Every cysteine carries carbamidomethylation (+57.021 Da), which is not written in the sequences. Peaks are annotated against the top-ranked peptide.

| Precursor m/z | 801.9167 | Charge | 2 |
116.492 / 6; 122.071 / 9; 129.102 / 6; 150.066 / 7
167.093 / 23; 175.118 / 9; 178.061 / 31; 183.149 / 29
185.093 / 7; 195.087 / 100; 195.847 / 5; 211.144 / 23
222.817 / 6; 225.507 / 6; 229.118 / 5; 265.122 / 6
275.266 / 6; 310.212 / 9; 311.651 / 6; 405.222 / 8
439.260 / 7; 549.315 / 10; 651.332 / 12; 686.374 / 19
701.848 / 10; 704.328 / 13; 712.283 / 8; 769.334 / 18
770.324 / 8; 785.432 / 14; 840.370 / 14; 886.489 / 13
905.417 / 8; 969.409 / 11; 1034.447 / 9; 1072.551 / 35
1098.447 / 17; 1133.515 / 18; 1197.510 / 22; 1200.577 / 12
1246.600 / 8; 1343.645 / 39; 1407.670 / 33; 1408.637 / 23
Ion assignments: y1 +R 175.118, y4 +QVF 549.315, y5 +H 686.374, y6 +V 785.432, y7 +T 886.489, y9 +GE 1072.551, y11²⁺ +TQ 651.332, y12²⁺ +T 701.848
Putative peptide: ISTTQGETVHQVFR
Est. probability: 99%
PTMs: none | Molecular formula: C69H111N21O23 | Calculated mass: 1601.8162 Da | Precursor mass error: +1.7 ppm | Explained intensity: 18% | Cleavages seen: 8 of 13 | Source protein: GerA germination receptor protein (BATR1942_14455, A0ABM5M118) | Location: 69-82 | Organism: Bacillus atrophaeus | Precursor neutral mass: 1601.819 Da | Residues the ladder does not order: I1-S2, T4-Q5, G6-E7, Q11-F13
Probable co-eluting peptide: GHPIVEEAGFENM(+15.99)R (2+, m/z 801.37): b2 195.087, b4 405.222, y7 840.370, y8 969.409, y9 1098.447, y10 1197.510

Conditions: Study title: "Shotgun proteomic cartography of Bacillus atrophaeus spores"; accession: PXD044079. The sample under study is from Bacillus atrophaeus ATCC 9372. Sample details: strain: ATCC 9372; material: spores; extract: SDS-PAGE single band, trypsin digest. Protein cleavage by trypsin. Data acquired on Q Exactive HF.